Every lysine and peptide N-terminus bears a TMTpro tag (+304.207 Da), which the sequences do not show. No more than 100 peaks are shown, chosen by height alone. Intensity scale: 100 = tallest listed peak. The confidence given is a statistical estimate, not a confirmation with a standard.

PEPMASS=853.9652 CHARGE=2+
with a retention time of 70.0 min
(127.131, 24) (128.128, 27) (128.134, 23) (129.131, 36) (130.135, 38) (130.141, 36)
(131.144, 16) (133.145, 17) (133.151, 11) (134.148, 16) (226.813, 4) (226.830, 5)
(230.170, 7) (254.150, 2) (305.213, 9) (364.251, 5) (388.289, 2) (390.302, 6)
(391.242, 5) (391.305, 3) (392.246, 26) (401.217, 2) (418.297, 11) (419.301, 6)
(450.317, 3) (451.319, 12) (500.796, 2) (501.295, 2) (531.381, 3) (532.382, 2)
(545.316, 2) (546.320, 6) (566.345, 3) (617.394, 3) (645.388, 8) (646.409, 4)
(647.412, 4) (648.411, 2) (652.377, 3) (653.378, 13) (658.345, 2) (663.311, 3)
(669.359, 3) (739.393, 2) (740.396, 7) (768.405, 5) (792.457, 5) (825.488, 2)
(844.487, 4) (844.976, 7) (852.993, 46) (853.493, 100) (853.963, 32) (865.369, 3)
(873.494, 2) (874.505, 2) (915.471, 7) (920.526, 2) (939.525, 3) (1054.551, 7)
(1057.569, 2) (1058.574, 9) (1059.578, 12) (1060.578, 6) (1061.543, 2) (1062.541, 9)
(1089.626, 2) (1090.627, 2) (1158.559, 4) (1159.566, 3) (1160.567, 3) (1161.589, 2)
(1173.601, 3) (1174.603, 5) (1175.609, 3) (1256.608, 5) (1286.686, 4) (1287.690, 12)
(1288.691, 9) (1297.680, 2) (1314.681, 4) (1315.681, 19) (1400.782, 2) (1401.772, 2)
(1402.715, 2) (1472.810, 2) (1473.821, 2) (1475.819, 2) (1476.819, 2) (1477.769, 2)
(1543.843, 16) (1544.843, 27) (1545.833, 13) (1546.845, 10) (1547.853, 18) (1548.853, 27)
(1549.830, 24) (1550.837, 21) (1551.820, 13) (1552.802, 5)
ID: SPGVFFDSDK
Estimated confidence: secure
Mods: only the fixed ones | Elemental formula: C66[13C]14H121N13[15N]4O23 | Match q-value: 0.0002 | Measured neutral mass: 1705.916 Da
Ions assigned:
reporter 127.131
reporter 128.128
reporter 128.134
reporter 129.131
reporter 130.135
reporter 130.141
reporter 131.144
reporter 133.145
reporter 133.151
reporter 134.148
int PGV 254.150
intact tag 305.213
a1 364.251
b1 392.246
int PGVF 401.217
y1 451.319
b3 546.320
y2 566.345
a4 617.394
b4 645.388
y3 653.378
y9++ 658.345
int PGVFFD 663.311
y4 768.405
b5 792.457
p++ 853.963
y5 915.471
b6 939.525
b7 1054.551
y6 1062.541
b9 1256.608
y9-H2O 1297.680
y9 1315.681

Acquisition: The digest was prepared with trypsin. Instrument | Orbitrap Fusion Lumos.